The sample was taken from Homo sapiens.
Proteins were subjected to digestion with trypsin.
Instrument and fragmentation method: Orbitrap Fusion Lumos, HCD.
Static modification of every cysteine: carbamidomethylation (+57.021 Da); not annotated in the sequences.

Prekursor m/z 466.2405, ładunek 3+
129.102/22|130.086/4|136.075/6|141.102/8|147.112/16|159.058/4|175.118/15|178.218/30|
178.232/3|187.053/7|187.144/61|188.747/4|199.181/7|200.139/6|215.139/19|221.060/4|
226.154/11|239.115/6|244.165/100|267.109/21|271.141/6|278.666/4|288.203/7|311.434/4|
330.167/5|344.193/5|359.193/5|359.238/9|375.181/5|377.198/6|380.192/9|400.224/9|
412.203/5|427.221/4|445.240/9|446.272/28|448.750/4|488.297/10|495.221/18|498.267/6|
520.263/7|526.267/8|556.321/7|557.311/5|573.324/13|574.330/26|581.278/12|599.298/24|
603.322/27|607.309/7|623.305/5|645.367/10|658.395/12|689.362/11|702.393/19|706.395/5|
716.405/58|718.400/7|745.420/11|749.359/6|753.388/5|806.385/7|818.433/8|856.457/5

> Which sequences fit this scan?
1. HELDSK(+114.04)TIDPK 99%

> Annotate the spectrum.
| m/z | ion |
|---|---|
| 244.165 | y2 |
| 129.102 | y1-H2O |
| 267.109 | b2 |
| 495.221 | b4 |
| 147.112 | y1 |
| 573.324 | y5 |
| 226.154 | y2-H2O |
| 380.192 | b3 |
| 806.385 | b6-H2O |
| 239.115 | a2 |
| 359.193 | y3 |
| 330.167 | TID internal |
| 427.221 | TIDP internal |
| 130.086 | y1-NH3 |

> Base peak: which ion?
The peak at m/z 244.165 comes from y2, that is, the last 2 residues (PK), charge 1+.

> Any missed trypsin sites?
Zero missed sites.